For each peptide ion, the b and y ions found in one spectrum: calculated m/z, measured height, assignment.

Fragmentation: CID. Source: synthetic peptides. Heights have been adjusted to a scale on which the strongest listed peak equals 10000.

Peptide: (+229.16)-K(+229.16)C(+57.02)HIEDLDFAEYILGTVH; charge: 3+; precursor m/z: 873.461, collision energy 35
255.145=100 y2+
356.193=100 y3+
413.214=400 y4+
442.762=600 b3++
499.305=500 b4++
526.298=500 y5+
563.826=1300 b5++
587.428=300 b1+
621.339=4099 b6++
639.382=300 y6+
677.881=1100 b7++
689.356=200 y12++
735.395=5898 b8++
746.870=200 y13++
747.459=300 b2+
802.446=1200 y7+
808.929=1899 b9++
811.391=600 y14++
844.448=2900 b10++
884.518=500 b3+
908.969=8501 b11++
931.488=300 y8+
936.462=200 y16++
990.500=10000 b12++
997.602=200 b4+
1002.525=400 y9+
1047.042=6602 b13++
1103.585=3301 b14++
1126.644=100 b5+
1132.095=1700 b15++
1149.594=800 y10+
1182.619=800 b16++
1232.153=1000 b17++
1241.671=300 b6+
1264.621=300 y11+
1354.755=100 b7+
1377.705=600 y12+
1469.782=200 b8+
1492.732=300 y13+
1621.774=100 y14+

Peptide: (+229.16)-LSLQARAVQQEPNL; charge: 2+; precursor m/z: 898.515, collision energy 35
343.198=1500 y3+
430.286=500 b2+
472.240=100 y4+
485.306=100 b7++
534.840=100 b8++
543.370=400 b3+
598.869=700 b9++
662.899=2200 b10++
671.429=800 b4+
727.420=10000 b11++
728.357=500 y6+
742.466=400 b5+
775.946=1200 b12++
832.968=6499 b13++
969.604=300 b7+
1054.564=400 y9+
1068.673=1600 b8+
1125.601=700 y10+
1196.731=1300 b9+
1253.660=500 y11+
1324.790=1000 b10+
1366.744=300 y12+
1453.832=4500 b11+

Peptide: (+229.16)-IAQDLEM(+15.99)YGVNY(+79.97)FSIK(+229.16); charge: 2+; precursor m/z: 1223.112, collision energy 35
343.254=300 b1+
376.276=3301 y1+
414.291=1100 b2+
489.360=1300 y2+
542.350=1000 b3+
576.392=2100 y3+
618.815=200 y8++
657.377=10000 b4+
700.347=200 y9++
723.460=2300 y4+
770.461=2700 b5+
773.864=600 y10++
838.386=1000 y11++
894.928=300 y12++
899.504=6602 b6+
952.441=300 y13++
966.490=2200 y5+
1016.470=700 y14++
1046.539=3201 b7+
1051.989=900 y15++
1080.533=4700 y6+
1179.601=2400 y7+
1209.602=1600 b8+
1236.623=5200 y8+
1266.624=1600 b9+
1365.692=2500 b10+
1399.686=3201 y9+
1479.735=1200 b11+
1546.721=2500 y10+
1675.764=600 y11+
1722.765=600 b12+
1788.848=3799 y12+
1869.833=1200 b13+
1903.875=800 y13+
1956.865=300 b14+

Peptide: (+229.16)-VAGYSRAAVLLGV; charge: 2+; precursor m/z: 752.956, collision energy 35
288.192=100 y3+
329.239=900 b1+
400.276=500 b2+
401.276=100 y4+
432.250=300 b6++
443.279=200 y9++
457.297=400 b3+
467.769=300 b7++
503.288=700 b8++
553.322=2700 y11++
571.381=100 y6+
588.840=500 y12++
609.364=7598 b10++
620.361=1000 b4+
642.419=200 y7+
665.906=10000 b11++
694.417=7500 b12++
707.393=500 b5+
798.520=100 y8+
863.494=200 b6+
885.552=700 y9+
934.531=200 b7+
1005.568=300 b8+
1048.615=300 y10+
1104.636=900 b9+
1105.636=1700 y11+
1176.674=2500 y12+
1217.720=1000 b10+
1330.804=300 b11+

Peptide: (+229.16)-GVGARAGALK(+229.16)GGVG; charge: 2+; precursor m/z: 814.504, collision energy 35
287.192=700 b1+
386.260=1200 b2+
399.743=100 b7++
415.768=100 y7++
443.282=700 b3+
444.279=100 y8++
491.803=200 b9++
514.319=800 b4+
557.848=400 y10++
593.367=200 y11++
621.878=600 y12++
646.409=2500 y5+
670.420=10000 b5+
671.412=1400 y13++
698.943=4700 b11++
727.454=9502 b12++
741.457=1100 b6+
759.493=1400 y6+
776.988=5200 b13++
798.478=700 b7+
830.530=700 y7+
869.515=1000 b8+
887.551=2100 y8+
958.588=3501 y9+
982.600=1700 b9+
1114.689=400 y10+
1185.727=400 y11+
1242.748=1500 y12+
1341.816=300 y13+
1396.879=100 b11+
1453.900=2400 b12+

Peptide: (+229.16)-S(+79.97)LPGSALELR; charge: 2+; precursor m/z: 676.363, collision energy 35
288.203=4500 y2+
301.187=300 y5++
344.703=500 y6++
397.169=2000 b1+
417.246=400 y3+
421.740=200 y8++
478.282=200 y9++
510.253=800 b2+
530.330=500 y4+
601.367=700 y5+
607.305=500 b3+
664.327=700 b4+
688.399=400 y6+
745.420=300 y7+
751.359=200 b5+
822.396=600 b6+
842.473=10000 y8+
935.480=900 b7+
955.557=3999 y9+
1064.523=2800 b8+
1177.607=600 b9+

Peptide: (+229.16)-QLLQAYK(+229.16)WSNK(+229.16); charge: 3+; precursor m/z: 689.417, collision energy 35
358.229=3301 b1+
376.276=2000 y1+
471.313=2800 b2+
490.319=1801 y2+
560.848=1700 y5++
577.351=3899 y3+
584.397=2600 b3+
642.379=3401 y6++
652.411=8999 b7++
677.898=4399 y7++
712.456=2200 b4+
741.927=5098 y8++
745.450=2000 b8++
763.430=4800 y4+
783.493=2200 b5+
788.966=2400 b9++
798.469=7002 y9++
845.988=4099 b10++
855.011=10000 y10++
946.556=5400 b6+
1120.688=600 y5+
1283.751=300 y6+
1303.814=200 b7+
1354.788=300 y7+
1482.847=100 y8+

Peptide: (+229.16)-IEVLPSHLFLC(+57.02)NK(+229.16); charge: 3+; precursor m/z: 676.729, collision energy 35
325.678=100 y3++
343.254=200 b1+
376.276=1000 y1+
382.220=200 y4++
455.755=200 y5++
472.297=700 b2+
490.319=2900 y2+
503.300=7998 b7++
512.297=500 y6++
559.842=10000 b8++
571.365=900 b3+
580.826=1000 y7++
633.376=7900 b9++
650.349=7900 y3+
684.449=2600 b4+
689.918=1899 b10++
729.410=200 y10++
763.433=5698 y4+
769.934=1200 b11++
778.945=200 y11++
781.502=400 b5+
826.955=1200 b12++
843.466=300 y12++
868.534=2000 b6+
910.502=7202 y5+
1005.593=800 b7+
1023.586=1400 y6+
1118.677=200 b8+

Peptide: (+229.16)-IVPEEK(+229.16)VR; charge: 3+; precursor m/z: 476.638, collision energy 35
175.119=2200 y1+
274.187=200 y2+
316.226=3201 y3++
343.254=2400 b1+
380.748=10000 y4++
442.323=5801 b2+
445.269=500 y5++
493.795=4099 y6++
539.375=100 b3+
543.329=3999 y7++
577.863=6401 b6++
627.397=9502 b7++
631.445=100 y3+
668.418=3601 b4+
760.488=300 y4+
797.461=1100 b5+
986.583=1100 y6+
1085.652=100 y7+

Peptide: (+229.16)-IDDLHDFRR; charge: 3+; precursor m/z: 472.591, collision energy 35
175.119=500 y1+
239.648=1801 y3++
297.161=200 y4++
412.229=300 b5++
422.233=10000 y6++
458.281=1000 b2+
478.288=200 y3+
479.746=300 y7++
573.308=4500 b3+
593.315=300 y4+
621.327=400 b8++
686.392=300 b4+
938.478=600 b6+